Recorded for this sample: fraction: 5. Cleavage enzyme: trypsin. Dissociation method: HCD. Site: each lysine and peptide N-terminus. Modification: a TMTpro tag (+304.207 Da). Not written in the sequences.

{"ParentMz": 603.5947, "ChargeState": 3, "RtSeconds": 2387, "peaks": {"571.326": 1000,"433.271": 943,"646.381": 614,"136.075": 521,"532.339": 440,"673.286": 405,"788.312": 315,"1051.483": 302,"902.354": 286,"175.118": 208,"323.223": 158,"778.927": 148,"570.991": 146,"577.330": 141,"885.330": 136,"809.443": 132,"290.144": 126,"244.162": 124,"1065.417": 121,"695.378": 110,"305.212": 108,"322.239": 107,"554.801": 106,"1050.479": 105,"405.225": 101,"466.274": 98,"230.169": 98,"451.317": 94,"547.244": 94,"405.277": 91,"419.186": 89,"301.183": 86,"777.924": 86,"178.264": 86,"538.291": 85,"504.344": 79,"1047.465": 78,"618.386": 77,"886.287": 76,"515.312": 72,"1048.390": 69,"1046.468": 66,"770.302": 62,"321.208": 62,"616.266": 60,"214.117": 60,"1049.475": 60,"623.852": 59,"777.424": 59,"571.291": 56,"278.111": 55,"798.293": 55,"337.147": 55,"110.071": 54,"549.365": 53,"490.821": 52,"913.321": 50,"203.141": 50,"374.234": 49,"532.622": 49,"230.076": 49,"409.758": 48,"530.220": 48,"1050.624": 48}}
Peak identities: 175.118 = y1+ +R, 290.144 = y2+ +D, 419.186 = y3+ +E, 547.244 = y4+ +Q, 886.287 = y7+ +DGS[Phospho], 433.271 = b1+ +Q, 532.339 = b2+ +V, 646.381 = b3+ +N, 809.443 = b4+ +Y, 530.220 = y4-NH3+, 616.266 = y5-H3PO4+, 673.286 = y6-H3PO4+, 337.147 = y6-H3PO4++, 788.312 = y7-H3PO4+, 902.354 = y8-H3PO4+, 1065.417 = y9-H3PO4+, 515.312 = b2-NH3+, 405.277 = a1+, 504.344 = a2+, 618.386 = a3+, 214.117 = internal VN, 230.076 = internal ND, 278.111 = internal NY, 136.075 = imm. Y, 305.212 = whole tag
Call: QVNYNDGS[Phospho]QEDR
Assignment confidence: almost certain
Modifications: phosphorylation on S8
Chemical formula: C64[13C]7H111N20[15N]2O31P
Mass error: -4.2 ppm
Explained intensity: 54%
Bonds covered: 9 of 11
Residues whose order the peaks leave open: D6-S8